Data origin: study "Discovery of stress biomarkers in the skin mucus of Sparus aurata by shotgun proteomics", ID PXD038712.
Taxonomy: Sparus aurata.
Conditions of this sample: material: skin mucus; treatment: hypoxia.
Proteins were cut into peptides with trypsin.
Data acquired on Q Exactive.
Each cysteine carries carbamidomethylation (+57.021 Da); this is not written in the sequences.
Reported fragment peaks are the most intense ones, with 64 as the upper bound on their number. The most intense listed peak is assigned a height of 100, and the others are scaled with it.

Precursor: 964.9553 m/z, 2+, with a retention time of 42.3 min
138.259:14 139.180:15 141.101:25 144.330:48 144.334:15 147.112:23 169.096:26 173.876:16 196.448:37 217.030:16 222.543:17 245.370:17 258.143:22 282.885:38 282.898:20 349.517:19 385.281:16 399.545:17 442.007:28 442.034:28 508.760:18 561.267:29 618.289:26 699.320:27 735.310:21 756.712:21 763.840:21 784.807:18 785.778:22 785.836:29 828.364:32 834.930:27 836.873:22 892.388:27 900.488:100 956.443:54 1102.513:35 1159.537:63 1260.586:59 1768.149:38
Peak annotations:
  147.11 y1
  561.27 y5
  618.29 y6
  1102.51 y12
  1159.54 y13
  1260.59 y14
  169.10 b2
  141.10 a2
  956.44 parent-NH3++
Match: APVSDAQTGPSASAAGPMDAK (fairly confident, 90%)
Mods: none | Molecular formula: C79H129N23O31S | Calculated monoisotopic mass: 1927.8946 Da | Intensity explained: 30% | Bond coverage: 7 of 20 | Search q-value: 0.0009 | Protein's organism: Sparus aurata | Neutral mass: 1927.896 Da | Order not shown by the fragments: A1-P2, V3-Q7, P10-A15, P17-A20